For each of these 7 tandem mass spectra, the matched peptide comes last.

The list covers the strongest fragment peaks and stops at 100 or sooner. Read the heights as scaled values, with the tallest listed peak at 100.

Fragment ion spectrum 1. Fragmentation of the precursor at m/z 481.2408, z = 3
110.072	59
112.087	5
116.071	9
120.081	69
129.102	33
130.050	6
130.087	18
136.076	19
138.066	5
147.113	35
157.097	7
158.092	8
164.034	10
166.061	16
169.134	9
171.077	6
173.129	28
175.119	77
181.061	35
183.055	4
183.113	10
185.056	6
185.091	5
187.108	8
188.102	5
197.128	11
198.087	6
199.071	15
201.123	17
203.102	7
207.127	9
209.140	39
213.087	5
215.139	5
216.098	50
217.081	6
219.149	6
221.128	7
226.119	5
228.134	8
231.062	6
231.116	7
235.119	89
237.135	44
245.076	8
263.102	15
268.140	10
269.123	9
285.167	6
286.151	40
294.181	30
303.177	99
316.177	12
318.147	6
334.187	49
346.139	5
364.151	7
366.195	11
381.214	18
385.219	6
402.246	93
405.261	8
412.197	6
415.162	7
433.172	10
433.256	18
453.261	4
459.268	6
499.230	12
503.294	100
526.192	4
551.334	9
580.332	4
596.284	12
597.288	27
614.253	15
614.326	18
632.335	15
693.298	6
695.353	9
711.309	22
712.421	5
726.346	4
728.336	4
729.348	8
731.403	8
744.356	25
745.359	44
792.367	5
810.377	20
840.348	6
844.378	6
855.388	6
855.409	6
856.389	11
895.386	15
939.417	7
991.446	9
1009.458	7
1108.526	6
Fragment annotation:
175.12	y1
303.18	y2
402.25	y3
503.29	y4
632.34	y5
1009.46	y8
1108.53	y9
197.13	b2
334.19	b3
433.26	b4
695.35	b6
810.38	b7
939.42	b8
158.09	y1-NH3
285.17	y2-H2O
286.15	y2-NH3
385.22	y3-NH3
614.33	y5-H2O
729.35	y6-H2O
844.38	y7-H2O
991.45	y8-H2O
316.18	b3-H2O
792.37	b7-H2O
169.13	a2
405.26	a4
173.13	internal TV-CO
183.11	internal TV-H2O
201.12	internal TV
209.14	internal HV-CO
217.08	internal DE-CO
228.13	internal VQ
231.06	internal DD
235.12	internal PH
237.14	internal HV
245.08	internal DE
263.10	internal FD
499.23	internal HVFD
596.28	internal PHVFD
711.31	internal PHVFDD
110.07	immonium H
112.09	immonium R-NH3
120.08	immonium F
Call: VPHVFDDETVQR
Match confidence: high, 99%
Runners-up: nothing close
Modified residues: none

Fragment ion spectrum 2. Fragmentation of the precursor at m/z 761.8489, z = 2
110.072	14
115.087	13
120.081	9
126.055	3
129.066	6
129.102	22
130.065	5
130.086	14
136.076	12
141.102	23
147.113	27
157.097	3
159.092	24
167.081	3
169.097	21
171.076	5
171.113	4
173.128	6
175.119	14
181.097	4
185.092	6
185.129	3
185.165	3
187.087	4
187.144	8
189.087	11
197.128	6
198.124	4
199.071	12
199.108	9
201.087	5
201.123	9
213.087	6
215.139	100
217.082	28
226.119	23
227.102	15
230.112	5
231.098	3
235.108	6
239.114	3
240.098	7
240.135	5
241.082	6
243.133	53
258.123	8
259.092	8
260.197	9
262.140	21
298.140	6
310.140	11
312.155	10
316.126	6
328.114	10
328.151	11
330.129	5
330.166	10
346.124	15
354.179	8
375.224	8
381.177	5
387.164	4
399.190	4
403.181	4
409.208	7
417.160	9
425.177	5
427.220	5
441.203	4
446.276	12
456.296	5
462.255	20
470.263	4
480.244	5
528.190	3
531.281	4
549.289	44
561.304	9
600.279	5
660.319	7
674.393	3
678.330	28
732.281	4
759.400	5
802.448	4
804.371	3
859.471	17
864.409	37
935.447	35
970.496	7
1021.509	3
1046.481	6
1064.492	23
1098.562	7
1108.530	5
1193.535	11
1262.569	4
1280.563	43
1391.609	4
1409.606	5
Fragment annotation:
147.11	y1
262.14	y2
375.22	y3
462.26	y4
549.29	y5
678.33	y6
864.41	y7
935.45	y8
1064.49	y9
1193.54	y10
1280.56	y11
1409.61	y12
243.13	b2
330.17	b3
129.10	y1-H2O
130.09	y1-NH3
531.28	y5-H2O
660.32	y6-H2O
1046.48	y9-H2O
312.16	b3-H2O
441.20	b4-H2O
215.14	a2
173.13	internal SL-CO
189.09	internal ES-CO
199.07	internal ES-H2O
201.09	internal EA
201.12	internal SL
217.08	internal ES
231.10	internal EE-CO
241.08	internal EE-H2O
258.12	internal AW
259.09	internal EE
328.11	internal ESE-H2O
330.13	internal EEA
346.12	internal ESE
387.16	internal EAW
403.18	internal SSLD
417.16	internal SEEA
159.09	immonium W
Call: IESEEAWESSLDK
Match confidence: high, 99%
Runners-up: nothing close
Modified residues: none

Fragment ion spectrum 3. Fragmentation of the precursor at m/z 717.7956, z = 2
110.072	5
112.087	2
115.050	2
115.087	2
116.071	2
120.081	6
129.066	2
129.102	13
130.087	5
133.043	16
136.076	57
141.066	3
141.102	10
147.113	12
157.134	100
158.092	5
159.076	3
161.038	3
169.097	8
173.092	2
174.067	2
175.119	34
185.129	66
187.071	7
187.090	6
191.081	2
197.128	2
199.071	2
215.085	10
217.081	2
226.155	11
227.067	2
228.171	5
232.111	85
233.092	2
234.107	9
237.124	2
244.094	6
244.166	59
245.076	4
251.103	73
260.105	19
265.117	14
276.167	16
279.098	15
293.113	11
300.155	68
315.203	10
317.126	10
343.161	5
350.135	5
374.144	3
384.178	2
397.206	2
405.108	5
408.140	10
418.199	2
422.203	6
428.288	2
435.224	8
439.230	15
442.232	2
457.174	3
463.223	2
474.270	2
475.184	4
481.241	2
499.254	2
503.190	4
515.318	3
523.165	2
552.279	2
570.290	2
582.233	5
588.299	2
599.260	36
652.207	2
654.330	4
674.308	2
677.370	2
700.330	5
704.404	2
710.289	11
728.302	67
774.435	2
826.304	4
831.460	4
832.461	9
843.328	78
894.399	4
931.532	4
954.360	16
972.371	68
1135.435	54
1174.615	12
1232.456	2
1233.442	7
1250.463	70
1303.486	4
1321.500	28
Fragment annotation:
175.12	y1
276.17	y2
439.23	y3
599.26	y4
728.30	y5
843.33	y6
972.37	y7
1135.44	y8
1250.46	y9
1321.50	y10
185.13	b2
300.16	b3
463.22	b4
158.09	y1-NH3
422.20	y3-NH3
582.23	y4-NH3
710.29	y5-H2O
826.30	y6-NH3
954.36	y7-H2O
1232.46	y9-H2O
1233.44	y9-NH3
1303.49	y10-H2O
157.13	a2
435.22	a4
159.08	internal AD-CO
187.07	internal AD
217.08	internal ED-CO
227.07	internal ED-H2O
237.12	internal YT-CO
245.08	internal ED
251.10	internal DY-CO
265.12	internal YT
279.10	internal DY
293.11	internal YE
350.14	internal ADY
405.11	internal DEC[+57.0215]
408.14	internal DYE
523.17	internal DYED
112.09	immonium R-NH3
133.04	immonium C(cam)
136.08	immonium Y
Call: LADYEDEC[+57.0215]YTR
Match confidence: high, 99%
Runners-up: nothing close
Modified residues: carbamidomethylation on C8

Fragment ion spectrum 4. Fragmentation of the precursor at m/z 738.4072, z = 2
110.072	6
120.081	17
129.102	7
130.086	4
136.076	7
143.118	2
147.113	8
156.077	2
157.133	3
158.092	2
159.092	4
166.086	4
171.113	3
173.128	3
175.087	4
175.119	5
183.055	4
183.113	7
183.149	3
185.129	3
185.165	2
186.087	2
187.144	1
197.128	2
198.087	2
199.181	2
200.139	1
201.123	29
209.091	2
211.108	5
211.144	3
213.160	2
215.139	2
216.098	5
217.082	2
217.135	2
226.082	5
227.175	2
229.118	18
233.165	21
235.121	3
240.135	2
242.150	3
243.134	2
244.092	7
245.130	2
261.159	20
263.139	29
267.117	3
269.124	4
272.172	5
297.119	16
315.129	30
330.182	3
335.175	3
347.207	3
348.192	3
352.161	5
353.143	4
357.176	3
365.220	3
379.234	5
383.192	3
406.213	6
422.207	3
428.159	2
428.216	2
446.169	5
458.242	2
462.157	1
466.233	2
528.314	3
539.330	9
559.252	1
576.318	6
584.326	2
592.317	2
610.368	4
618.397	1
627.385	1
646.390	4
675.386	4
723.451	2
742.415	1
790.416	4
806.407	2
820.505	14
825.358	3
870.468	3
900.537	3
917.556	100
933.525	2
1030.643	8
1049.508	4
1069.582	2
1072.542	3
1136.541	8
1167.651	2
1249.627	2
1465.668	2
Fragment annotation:
175.12	y1
272.17	y2
539.33	y5
610.37	y6
723.45	y7
820.51	y8
917.56	y9
1030.64	y10
244.09	b2
315.13	b3
446.17	b4
559.25	b5
158.09	y1-NH3
900.54	y9-NH3
226.08	b2-H2O
297.12	b3-H2O
428.16	b4-H2O
216.10	a2
240.14	internal APA
365.22	internal PAVP
379.23	internal PPLA
Call: ENAMLPPLAPAVPR
Match confidence: high, 99%
Runners-up: nothing close
Modified residues: none

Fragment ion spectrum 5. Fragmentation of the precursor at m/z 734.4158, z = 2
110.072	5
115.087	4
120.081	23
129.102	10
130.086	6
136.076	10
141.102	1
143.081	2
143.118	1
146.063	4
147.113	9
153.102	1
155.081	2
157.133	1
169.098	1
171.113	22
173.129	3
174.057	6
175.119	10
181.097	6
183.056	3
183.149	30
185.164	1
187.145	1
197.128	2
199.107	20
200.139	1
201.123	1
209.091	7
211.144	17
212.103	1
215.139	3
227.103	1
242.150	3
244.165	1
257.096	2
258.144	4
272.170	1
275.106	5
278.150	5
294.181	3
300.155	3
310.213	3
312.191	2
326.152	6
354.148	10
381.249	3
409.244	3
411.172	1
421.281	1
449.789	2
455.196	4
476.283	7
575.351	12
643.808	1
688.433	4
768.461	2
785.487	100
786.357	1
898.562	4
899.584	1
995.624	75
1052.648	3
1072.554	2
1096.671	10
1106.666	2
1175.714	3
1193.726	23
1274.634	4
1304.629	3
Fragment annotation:
175.12	y1
476.28	y4
575.35	y5
688.43	y6
785.49	y7
449.79	y8++
995.62	y9
1096.67	y10
1193.73	y11
174.06	b1
275.11	b2
768.46	y7-NH3
1175.71	y11-H2O
257.10	b2-H2O
354.15	b3-H2O
455.20	b4-H2O
146.06	a1
171.11	internal TP-CO
173.13	internal SI-CO
181.10	internal TP-H2O
183.15	internal PL-CO
187.15	internal IT-CO
197.13	internal IT-H2O
199.11	internal TP
201.12	internal SI
211.14	internal PL
215.14	internal IT
294.18	internal TPL-H2O
300.16	internal TPT
310.21	internal PIV
312.19	internal TPL
409.24	internal PTPL
421.28	internal PLPI
Call: [+42.0106]-MTPTPLPIVSITR
Match confidence: high, 99%
Runners-up: nothing close
Modified residues: acetylation on the N-terminus
From protein: 6-pyruvoyl tetrahydrobiopterin synthase (LOC118277296, A0A2H1WJT7)
Position in protein: 1-13

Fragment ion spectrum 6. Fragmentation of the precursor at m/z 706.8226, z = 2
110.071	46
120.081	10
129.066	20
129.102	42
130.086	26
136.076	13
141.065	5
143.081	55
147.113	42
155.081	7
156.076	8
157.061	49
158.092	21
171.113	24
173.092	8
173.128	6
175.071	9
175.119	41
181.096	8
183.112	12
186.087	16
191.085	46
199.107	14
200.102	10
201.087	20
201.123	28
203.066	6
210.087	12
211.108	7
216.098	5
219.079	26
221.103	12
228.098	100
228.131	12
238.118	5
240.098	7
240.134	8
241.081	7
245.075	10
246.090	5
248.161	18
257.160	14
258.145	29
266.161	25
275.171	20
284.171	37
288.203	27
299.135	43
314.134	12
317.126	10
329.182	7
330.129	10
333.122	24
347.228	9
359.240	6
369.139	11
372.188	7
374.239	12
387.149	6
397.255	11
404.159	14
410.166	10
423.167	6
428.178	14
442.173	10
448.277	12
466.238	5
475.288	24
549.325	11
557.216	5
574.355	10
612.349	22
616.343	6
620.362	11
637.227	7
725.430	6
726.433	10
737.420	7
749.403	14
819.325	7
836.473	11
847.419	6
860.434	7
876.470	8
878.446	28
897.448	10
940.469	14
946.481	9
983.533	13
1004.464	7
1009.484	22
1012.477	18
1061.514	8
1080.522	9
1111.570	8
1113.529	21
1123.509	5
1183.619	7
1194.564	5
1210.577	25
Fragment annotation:
147.11	y1
248.16	y2
347.23	y3
448.28	y4
549.33	y5
620.36	y6
749.40	y7
878.45	y8
1009.48	y9
1080.52	y10
1194.56	y11
219.08	b2
333.12	b3
404.16	b4
129.10	y1-H2O
130.09	y1-NH3
860.43	y8-H2O
191.09	a2
317.13	internal MNA
330.13	internal EEA
Call: SMNAMEEATTVTK
Match confidence: high, 99%
Runners-up: nothing close
Modified residues: none
From protein: TBC1 domain family member 15 (LOC118265313, A0A9R0E9U1)
Position in protein: 252-264

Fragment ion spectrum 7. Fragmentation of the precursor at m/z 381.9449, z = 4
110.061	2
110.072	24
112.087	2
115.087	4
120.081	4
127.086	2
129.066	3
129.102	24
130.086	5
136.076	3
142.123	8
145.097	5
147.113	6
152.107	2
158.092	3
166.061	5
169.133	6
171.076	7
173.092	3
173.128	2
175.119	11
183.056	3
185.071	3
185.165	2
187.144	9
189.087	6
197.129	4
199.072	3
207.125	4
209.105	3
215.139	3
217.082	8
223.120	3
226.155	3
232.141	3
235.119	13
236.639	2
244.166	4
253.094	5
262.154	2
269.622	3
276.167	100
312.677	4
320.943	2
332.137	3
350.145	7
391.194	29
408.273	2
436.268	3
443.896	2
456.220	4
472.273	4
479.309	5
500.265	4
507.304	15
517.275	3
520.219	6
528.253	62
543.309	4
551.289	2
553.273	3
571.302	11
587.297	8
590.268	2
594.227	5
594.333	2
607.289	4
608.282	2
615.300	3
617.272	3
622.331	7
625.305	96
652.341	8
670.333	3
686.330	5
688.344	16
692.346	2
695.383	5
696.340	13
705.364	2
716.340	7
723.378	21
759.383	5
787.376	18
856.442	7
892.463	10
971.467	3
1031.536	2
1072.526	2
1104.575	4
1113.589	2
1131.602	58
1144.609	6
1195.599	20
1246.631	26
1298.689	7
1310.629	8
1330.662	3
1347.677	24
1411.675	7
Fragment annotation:
175.12	y1
276.17	y2
391.19	y3
528.25	y4
625.31	y5
209.11	y5+++
696.34	y6
892.46	y8
1195.60	y10
1310.63	y11
1411.68	y12
215.14	b2
158.09	y1-NH3
607.29	y5-H2O
608.28	y5-NH3
1031.54	y9-NH3
1131.60	y10-CH4SO
1246.63	y11-CH4SO
1347.68	y12-CH4SO
197.13	b2-H2O
187.14	a2
189.09	internal TD-CO
199.07	internal TD-H2O
207.13	internal PH-CO
217.08	internal TD
235.12	internal PH
253.09	internal HD
350.15	internal PHD
500.27	internal M[+15.9949]RPV
520.22	internal TDM[+15.9949]R
110.07	immonium H
112.09	immonium R-NH3
Call: ITDM[+15.9949]RPVAPHDTR
Match confidence: high, 99%
Runners-up: nothing close
Modified residues: oxidation on M4

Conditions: The study covers Spodoptera frugiperda and Trichoplusia ni. The digest was prepared with trypsin. These are deconvoluted peaks, so an ion of higher charge, the precursor included, can appear at its 1+ m/z.